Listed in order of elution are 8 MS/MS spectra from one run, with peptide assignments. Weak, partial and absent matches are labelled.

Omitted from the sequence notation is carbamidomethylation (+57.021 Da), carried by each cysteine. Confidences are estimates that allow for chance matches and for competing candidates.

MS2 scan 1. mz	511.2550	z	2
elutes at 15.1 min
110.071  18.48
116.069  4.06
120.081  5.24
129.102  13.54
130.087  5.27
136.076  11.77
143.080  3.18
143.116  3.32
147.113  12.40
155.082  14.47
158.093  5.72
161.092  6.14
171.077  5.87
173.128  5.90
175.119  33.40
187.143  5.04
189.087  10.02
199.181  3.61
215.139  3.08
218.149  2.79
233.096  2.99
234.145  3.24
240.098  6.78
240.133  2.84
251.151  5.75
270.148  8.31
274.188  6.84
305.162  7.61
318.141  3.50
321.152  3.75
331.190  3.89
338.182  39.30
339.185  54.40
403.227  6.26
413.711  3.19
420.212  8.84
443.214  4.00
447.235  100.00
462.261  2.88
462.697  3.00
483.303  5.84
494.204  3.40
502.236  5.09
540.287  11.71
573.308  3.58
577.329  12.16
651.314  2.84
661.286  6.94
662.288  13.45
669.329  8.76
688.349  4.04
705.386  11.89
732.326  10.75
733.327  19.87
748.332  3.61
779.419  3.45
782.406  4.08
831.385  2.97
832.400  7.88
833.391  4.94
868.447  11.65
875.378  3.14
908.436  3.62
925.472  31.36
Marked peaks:
175.119,y1
274.188,y2
403.227,y3
540.287,y4
669.329,y5
782.406,y6
240.098,b2
748.332,b6
158.093,y1-NH3
651.314,y5-H2O
447.235,y7-NH3++
110.071,imm H
Interpretation: [-17.0265]-QQLEHEVR [near certain]
Calculated mass: 1020.4989 Da
Intensity explained: 32%
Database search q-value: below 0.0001

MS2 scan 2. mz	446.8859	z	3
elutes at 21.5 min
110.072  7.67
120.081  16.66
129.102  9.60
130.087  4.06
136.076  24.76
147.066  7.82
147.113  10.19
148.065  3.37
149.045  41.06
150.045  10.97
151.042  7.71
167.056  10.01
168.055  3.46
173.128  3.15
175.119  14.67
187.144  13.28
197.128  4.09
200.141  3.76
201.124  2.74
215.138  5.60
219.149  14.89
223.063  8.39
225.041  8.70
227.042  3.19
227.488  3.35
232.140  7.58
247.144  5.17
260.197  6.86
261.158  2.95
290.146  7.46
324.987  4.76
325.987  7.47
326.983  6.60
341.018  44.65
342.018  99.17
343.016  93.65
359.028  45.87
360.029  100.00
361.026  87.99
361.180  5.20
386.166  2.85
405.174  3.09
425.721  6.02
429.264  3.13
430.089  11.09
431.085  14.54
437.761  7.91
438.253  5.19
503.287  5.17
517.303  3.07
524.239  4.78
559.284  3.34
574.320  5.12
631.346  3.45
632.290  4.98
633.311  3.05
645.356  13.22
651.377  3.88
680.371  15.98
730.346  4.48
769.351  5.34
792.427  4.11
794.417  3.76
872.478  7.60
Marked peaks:
175.119,y1
232.140,y2
361.180,y3
524.239,y4
769.351,y7
110.072,imm H
136.076,imm Y
Interpretation: YGLHVSSAYEGR [very likely]
Calculated mass: 1337.6364 Da
Intensity explained: 8%
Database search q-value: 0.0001

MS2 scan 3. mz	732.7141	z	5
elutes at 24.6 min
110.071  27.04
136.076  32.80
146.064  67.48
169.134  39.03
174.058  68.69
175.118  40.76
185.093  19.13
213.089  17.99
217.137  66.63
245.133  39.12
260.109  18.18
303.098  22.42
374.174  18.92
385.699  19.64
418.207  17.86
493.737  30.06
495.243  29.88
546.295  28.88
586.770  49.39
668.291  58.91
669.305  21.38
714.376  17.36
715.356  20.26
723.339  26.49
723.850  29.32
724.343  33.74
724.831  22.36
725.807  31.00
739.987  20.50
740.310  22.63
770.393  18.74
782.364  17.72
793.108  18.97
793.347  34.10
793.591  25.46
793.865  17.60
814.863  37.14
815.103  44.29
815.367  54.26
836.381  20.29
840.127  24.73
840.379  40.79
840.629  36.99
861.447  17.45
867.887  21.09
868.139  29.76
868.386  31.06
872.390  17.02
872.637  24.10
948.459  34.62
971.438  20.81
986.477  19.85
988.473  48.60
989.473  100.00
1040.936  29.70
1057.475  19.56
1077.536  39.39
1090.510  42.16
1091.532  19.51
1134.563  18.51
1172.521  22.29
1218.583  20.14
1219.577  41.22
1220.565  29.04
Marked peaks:
175.118,y1
418.207,y3
546.295,y4
770.393,y6
385.699,y6++
986.477,y8
493.737,y8++
1172.521,y10
586.770,y10++
668.291,y11++
725.807,y12++
782.364,y13++
1040.936,y18++
739.987,y19+++
174.058,b1
303.098,b2
868.386,y7-NH3
146.064,a1
110.071,imm H
136.076,imm Y
Interpretation: [+42.0106]-METSGSLQDHSQVHGESEDLDYGETDSHKQDR [very likely]
Calculated mass: 3658.5350 Da
Intensity explained: 33%
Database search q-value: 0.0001

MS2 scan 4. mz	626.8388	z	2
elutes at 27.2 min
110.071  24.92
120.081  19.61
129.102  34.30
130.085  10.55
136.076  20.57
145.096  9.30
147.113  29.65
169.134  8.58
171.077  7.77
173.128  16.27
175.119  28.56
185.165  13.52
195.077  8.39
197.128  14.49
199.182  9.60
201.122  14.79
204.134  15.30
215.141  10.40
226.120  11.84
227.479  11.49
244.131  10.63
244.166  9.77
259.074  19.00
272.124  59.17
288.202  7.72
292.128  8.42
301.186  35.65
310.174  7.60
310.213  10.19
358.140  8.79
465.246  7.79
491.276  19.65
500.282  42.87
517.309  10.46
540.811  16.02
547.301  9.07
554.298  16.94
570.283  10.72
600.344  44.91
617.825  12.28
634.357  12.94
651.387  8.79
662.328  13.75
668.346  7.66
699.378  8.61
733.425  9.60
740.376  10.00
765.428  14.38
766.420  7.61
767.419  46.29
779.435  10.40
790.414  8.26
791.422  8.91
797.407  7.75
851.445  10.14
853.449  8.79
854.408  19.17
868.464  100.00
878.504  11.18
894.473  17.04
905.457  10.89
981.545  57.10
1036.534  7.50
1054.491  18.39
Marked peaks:
147.113,y1
310.174,y2
554.298,y4
767.419,y6
868.464,y7
981.545,y8
491.276,y8++
540.811,y9++
272.124,b3
699.378,b7
129.102,y1-H2O
130.085,y1-NH3
851.445,y7-NH3
244.131,a3
617.825,precursor-H2O++
120.081,imm F
136.076,imm Y
Interpretation: GDVLTGRPFYK [near certain]
Calculated mass: 1251.6612 Da
Intensity explained: 43%
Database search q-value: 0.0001

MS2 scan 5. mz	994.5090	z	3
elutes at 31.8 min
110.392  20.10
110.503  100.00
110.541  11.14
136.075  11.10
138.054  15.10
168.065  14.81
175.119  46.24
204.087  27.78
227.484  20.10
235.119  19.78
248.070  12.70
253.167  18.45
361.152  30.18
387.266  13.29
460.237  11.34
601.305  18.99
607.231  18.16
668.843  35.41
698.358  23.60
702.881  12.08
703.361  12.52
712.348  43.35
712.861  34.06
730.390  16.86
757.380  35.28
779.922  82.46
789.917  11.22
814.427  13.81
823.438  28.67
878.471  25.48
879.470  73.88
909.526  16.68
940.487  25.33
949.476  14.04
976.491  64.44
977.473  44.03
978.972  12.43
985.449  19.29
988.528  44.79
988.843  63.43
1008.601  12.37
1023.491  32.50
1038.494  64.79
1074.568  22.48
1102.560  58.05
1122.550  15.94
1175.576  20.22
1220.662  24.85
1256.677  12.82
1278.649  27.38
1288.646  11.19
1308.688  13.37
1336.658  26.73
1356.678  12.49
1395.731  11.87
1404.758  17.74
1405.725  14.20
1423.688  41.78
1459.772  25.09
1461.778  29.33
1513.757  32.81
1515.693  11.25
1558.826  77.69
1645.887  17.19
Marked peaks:
175.119,y1
909.526,y8
1008.601,y9
1220.662,y11
1404.758,y13
702.881,y13++
1461.778,y14
1558.826,y15
779.922,y15++
1645.887,y16
823.438,y16++
940.487,y18++
1356.678,y26++
1102.560,b10
1336.658,b12
668.843,b12++
1423.688,b13
712.348,b13++
814.427,y16-H2O++
253.167,b2-NH3
703.361,b13-H2O++
978.972,b19-NH3++
1074.568,a10
1308.688,a12
988.528,precursor-H2O+++
988.843,precursor-NH3+++
235.119,int. PH
Interpretation: LRPQSAQSSFPHSPGPSPDVHLATLAQR [very likely]
Calculated mass: 2980.5268 Da
Intensity explained: 46%
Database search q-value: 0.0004

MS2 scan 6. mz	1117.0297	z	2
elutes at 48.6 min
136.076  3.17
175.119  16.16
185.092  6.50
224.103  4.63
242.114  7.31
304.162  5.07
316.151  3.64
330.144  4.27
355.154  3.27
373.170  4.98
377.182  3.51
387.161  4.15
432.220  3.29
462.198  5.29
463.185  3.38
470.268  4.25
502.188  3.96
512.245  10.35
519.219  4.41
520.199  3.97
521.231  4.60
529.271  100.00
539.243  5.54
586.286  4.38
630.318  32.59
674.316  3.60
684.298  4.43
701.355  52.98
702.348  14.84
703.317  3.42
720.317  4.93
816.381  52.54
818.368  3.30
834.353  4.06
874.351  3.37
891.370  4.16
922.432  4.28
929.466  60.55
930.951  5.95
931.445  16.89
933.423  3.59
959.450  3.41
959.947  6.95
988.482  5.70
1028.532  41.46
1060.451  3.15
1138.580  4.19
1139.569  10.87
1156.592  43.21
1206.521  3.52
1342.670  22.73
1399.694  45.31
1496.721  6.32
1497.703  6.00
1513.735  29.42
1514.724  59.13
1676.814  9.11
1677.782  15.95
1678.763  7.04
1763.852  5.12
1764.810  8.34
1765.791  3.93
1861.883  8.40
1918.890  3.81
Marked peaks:
175.119,y1
304.162,y2
432.220,y3
529.271,y4
630.318,y5
701.355,y6
816.381,y7
929.466,y8
1028.532,y9
1156.592,y10
1342.670,y11
1399.694,y12
1513.735,y13
1676.814,y14
930.951,y16++
959.450,y17++
316.151,b3
373.170,b4
720.317,b7
834.353,b8
512.245,y4-NH3
1138.580,y10-H2O
1139.569,y10-NH3
1496.721,y13-NH3
922.432,y16-NH3++
539.243,b6-H2O
874.351,b9-NH3
185.092,int. PS
224.103,int. GPS-H2O
242.114,int. GPS
462.198,int. PSYN
519.219,int. PSYNG
136.076,imm Y
959.947,y17++ isotope
Interpretation: SDLGPSYNGWQVLDATPQER [near certain]
Calculated mass: 2232.0447 Da
Intensity explained: 74%
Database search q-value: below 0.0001

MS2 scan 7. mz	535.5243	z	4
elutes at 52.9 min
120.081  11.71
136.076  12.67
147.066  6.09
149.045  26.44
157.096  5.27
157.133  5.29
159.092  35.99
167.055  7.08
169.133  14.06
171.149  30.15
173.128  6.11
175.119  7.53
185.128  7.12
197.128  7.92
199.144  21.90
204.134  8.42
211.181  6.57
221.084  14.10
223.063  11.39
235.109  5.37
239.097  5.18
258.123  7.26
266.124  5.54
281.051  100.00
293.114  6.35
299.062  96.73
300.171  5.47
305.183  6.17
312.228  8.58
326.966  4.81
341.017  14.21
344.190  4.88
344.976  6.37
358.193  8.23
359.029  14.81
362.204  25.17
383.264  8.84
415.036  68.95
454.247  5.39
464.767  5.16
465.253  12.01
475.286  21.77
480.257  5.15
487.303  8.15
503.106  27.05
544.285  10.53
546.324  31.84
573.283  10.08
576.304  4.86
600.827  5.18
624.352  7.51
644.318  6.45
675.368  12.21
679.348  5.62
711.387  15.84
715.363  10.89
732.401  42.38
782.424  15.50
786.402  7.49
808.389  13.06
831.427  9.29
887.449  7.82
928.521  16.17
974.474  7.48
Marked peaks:
175.119,y1
487.303,y4
624.352,y5
711.387,y6
782.424,y7
465.253,y8++
544.285,y10++
600.827,y11++
266.124,b3
480.257,b5
679.348,b7
808.389,b8
974.474,b19-NH3++
120.081,imm F
Interpretation: GAHLTAQEMLSAFASHIQAR [very likely]
Calculated mass: 2138.0691 Da
Intensity explained: 13%
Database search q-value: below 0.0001

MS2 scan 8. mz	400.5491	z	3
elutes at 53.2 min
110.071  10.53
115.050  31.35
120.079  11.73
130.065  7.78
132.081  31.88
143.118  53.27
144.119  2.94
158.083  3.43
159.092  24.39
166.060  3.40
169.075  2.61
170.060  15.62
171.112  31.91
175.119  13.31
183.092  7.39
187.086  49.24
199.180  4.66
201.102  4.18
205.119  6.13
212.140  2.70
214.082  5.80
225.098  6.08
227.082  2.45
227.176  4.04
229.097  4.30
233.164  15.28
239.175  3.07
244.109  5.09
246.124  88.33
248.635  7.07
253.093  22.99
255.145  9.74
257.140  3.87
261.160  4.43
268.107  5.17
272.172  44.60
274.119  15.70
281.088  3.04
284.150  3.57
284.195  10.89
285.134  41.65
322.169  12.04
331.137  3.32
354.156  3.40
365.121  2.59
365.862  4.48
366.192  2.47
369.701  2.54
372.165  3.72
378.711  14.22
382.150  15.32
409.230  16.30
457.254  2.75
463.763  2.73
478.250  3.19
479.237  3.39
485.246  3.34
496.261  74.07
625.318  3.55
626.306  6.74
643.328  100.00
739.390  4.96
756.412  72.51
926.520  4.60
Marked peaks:
175.119,y1
257.140,y5++
756.412,y7
378.711,y7++
171.112,b2
496.261,y5-NH3
739.390,y7-NH3
369.701,y7-H2O++
143.118,a2
Interpretation: AVCLRSPGPSR [likely] or AVCLRSPGSPR [long shot]
The order of two neighbouring residues is in doubt.

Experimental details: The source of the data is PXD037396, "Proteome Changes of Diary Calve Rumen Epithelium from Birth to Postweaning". The sample was sourced from Bos taurus. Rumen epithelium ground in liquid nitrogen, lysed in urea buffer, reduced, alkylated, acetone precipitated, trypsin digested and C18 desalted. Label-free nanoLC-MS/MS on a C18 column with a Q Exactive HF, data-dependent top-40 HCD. Sample details: strain: Holstein; material: rumen epithelium. Digestion protease: trypsin. Spectra were recorded on Q Exactive HF using HCD fragmentation.